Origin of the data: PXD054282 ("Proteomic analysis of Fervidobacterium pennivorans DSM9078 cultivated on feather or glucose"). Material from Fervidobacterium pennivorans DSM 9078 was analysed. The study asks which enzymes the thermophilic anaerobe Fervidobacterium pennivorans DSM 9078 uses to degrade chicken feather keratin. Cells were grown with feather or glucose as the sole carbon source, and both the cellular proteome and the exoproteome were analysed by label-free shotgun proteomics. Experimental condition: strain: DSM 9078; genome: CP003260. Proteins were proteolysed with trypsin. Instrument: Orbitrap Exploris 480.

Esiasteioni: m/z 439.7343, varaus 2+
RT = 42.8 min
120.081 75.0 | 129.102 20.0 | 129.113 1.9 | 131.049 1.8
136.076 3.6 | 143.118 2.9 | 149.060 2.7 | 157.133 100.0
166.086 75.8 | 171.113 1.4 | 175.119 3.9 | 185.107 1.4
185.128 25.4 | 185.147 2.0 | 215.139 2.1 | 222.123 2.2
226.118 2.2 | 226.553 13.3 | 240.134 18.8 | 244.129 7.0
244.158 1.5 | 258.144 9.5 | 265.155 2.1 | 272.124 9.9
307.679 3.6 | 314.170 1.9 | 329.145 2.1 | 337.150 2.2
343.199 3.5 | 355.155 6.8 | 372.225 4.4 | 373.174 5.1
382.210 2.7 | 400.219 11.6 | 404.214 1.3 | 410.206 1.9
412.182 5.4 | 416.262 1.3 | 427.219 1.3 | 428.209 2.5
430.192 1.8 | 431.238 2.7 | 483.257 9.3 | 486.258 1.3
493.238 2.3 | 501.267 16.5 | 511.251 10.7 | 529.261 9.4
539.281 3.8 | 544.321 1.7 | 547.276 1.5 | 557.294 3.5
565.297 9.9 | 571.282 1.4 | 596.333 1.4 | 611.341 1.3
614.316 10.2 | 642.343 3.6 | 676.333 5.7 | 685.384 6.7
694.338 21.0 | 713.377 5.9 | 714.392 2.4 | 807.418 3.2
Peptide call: ALEKDGVF
Match probability: 50%
Other possibilities: AIEKDGVF, 50%
Explained peaks (best match): 120.081 (imm. F); 157.133 (a2); 166.086 (y1); 185.128 (b2); 240.134 (internal-EK-H2O); 244.129 (internal-KD); 258.144 (internal-EK); 265.155 (y2); 272.124 (internal-DGV); 314.170 (b3); 373.174 (internal-EKD); 400.219 (internal-KDGV); 404.214 (y7 2+); 430.192 (internal-EKDG); 486.258 (internal-LEKD); 539.281 (b5-H2O); 557.294 (b5); 565.297 (y5); 614.316 (b6); 676.333 (y6-H2O); 685.384 (a7); 694.338 (y6); 713.377 (b7); 807.418 (y7)